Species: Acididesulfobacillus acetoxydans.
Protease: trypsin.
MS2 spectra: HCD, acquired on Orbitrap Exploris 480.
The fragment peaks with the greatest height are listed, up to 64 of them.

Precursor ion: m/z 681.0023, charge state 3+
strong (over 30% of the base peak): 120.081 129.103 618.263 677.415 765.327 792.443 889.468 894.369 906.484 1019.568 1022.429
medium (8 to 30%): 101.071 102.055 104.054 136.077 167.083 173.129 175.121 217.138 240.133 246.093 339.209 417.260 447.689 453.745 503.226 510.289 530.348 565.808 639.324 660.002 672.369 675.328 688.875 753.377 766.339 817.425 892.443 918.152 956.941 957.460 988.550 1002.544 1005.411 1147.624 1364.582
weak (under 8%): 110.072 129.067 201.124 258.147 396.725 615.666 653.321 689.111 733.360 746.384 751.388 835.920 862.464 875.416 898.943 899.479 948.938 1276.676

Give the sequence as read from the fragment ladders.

Precursor: m/z 681.0023; charge: 3+; neutral mass: 2039.985 Da.

y ions read from the C-terminal end; the starting point is water plus a proton (19.018):
y1 175.121: +156.103 = R
y3 417.260: +242.139 = a gap (could be E + L/I, or K + N, in either order)
y4 530.348: +113.088 = L/I
y5 677.415: +147.067 = F
y6 792.443: +115.028 = D
y7 906.484: +114.041 = N
y8 1019.568: +113.084 = L/I
y9 1147.624: +128.056 = Q
y10 1276.676: +129.052 = E
Last y -> MH+ (whole peptide): 764.32 = an unread stretch

b series, read from the N-terminus, starting from a proton (1.007):
b2 258.147: +257.140 = a gap (could be E + K, or R + T, in either order)
b4 503.226: +245.079 = a gap (could be M + N, in either order)
b5 618.263: +115.037 = D
b6 765.327: +147.064 = F
b7 894.369: +129.042 = E
b8 1022.429: +128.060 = Q
b? 1364.582: +342.153 = an unread stretch

From these steps alone: [257.140 Da][245.079 Da]DFEQLNDFL[242.139 Da]R. I and L are not distinguished.

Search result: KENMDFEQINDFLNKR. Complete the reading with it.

Gap 257.140 -> KE (257.138)
Gap 245.079 -> NM (245.083)
Gap 242.139 -> NK (242.138)
Its calculated mass is 2039.973 Da, and the precursor gives 2039.985.

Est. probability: 0.99
Peak assignments:
175.121 y1+
417.260 y3+
530.348 y4+
677.415 y5+
339.209 y5++
792.443 y6+
396.725 y6++
906.484 y7+
453.745 y7++
1019.568 y8+
510.289 y8++
1147.624 y9+
1276.676 y10+
892.443 y14++
956.941 y15++
258.147 b2+
503.226 b4+
618.263 b5+
765.327 b6+
894.369 b7+
447.689 b7++
1022.429 b8+
1364.582 b11+
889.468 y7-NH3+
1002.544 y8-NH3+
565.808 y9-NH3++
240.133 b2-H2O+
1005.411 b8-NH3+
675.328 parent-NH3+++
246.093 int(NM)
101.071 imm(Q)
102.055 imm(E)
104.054 imm(M)
120.081 imm(F)